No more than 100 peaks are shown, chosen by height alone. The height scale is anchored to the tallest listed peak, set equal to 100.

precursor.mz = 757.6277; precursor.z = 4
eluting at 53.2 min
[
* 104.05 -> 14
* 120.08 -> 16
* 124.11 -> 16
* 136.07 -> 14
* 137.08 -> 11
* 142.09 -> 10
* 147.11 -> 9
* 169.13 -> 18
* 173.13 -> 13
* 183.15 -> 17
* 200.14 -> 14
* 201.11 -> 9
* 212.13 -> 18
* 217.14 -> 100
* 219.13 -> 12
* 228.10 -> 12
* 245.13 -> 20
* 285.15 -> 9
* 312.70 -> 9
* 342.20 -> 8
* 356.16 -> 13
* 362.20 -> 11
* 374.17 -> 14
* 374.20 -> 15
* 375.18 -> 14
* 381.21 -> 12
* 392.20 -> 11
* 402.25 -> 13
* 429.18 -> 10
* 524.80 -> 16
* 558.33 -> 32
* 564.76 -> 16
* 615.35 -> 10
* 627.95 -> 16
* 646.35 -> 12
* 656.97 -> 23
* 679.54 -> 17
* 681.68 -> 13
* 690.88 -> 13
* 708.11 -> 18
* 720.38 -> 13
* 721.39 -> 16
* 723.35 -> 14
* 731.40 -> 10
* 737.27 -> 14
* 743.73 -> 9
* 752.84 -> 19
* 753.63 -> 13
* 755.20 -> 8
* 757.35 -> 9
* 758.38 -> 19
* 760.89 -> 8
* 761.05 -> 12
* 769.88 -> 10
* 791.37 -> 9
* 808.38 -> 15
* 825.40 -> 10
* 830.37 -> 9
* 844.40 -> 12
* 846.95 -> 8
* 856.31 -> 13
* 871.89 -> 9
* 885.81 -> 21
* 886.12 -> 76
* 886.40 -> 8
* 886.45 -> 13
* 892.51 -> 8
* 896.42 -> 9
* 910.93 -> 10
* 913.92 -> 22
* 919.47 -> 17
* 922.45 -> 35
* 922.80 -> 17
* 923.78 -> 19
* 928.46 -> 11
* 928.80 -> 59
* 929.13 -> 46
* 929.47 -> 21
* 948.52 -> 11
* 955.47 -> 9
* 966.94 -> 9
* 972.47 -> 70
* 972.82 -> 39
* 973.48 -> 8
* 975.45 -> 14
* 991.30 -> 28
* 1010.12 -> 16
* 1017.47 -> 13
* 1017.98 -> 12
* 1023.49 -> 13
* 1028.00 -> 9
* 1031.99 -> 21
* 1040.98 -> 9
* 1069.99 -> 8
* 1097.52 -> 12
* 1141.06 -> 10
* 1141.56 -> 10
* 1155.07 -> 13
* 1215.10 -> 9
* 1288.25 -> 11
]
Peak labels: 402.25 -> y3 +LNR; 558.33 -> y5 +GV; 721.39 -> y6 +Y; 948.52 -> y9 +GGI; 769.88 -> y14^2+; 913.92 -> y16^2+ +QC[+57.0215]; 1141.06 -> y20^2+; 245.13 -> b2 +LM; 374.17 -> b3 +E; 356.16 -> b3-H2O; 217.14 -> a2; 104.05 -> M immonium; 136.07 -> Y immonium; 1141.56 -> y20^2+ isotope
First choice: LMEPIYLVEIQC[+57.0215]PEQVVGGIYGVLNR with a calcium ion in place of two protons (+37.947 Da); the site is not settled (confidence 40%) / something unlisted (confidence 60%)
Precursor neutral mass: 3026.482 Da

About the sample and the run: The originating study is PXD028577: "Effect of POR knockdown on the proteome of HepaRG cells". The sample was prepared from Homo sapiens. The sample: strain: HepaRG; material: differentiated HepaRG cells; genotype: vector control. Proteolysis was carried out with trypsin. Instrument: 6550 iFunnel Q-TOF LC/MS.